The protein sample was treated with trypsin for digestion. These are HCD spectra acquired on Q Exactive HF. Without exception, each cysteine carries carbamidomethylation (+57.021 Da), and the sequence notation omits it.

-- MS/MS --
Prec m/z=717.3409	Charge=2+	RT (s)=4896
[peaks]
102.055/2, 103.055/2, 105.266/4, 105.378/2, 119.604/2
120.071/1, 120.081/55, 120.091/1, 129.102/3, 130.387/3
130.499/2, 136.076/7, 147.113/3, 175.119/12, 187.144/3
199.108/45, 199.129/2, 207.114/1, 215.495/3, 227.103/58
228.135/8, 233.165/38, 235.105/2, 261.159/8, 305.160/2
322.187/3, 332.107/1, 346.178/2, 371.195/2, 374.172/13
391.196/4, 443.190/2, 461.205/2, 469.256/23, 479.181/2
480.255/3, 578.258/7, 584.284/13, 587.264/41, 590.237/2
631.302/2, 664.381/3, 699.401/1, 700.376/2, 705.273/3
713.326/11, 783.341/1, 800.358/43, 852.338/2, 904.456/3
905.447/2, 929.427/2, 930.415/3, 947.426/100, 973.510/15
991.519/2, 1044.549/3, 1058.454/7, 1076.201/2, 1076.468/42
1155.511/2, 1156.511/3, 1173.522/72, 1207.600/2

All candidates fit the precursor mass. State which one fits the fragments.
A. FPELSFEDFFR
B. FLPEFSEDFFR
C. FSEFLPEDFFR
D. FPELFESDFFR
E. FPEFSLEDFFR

B, peptide FLPEFSEDFFR. Looking at matched b and y ions, we get 7 for A, 11 for B, 6 for C, 7 for D and 6 for E.

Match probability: 99%
Ion assignments:
  102.055 imm(E)
  120.081 imm(F)
  175.119 y1
  199.108 int(PE-CO)
  207.114 int(FS-CO)
  227.103 int(PE)
  233.165 a2
  235.105 int(FS)
  261.159 b2
  305.160 y2-NH3
  322.187 y2
  332.107 int(SED)
  374.172 int(PEF)
  461.205 int(PEFS)
  469.256 y3
  479.181 int(FSED)
  578.258 y9-H2O++
  584.284 y4
  587.264 y9++
  705.273 int(PEFSED)
  713.326 y5
  800.358 y6
  947.426 y7
  1058.454 y8-H2O
  1076.468 y8
  1155.511 y9-H2O
  1156.511 y9-H2O 13C
  1173.522 y9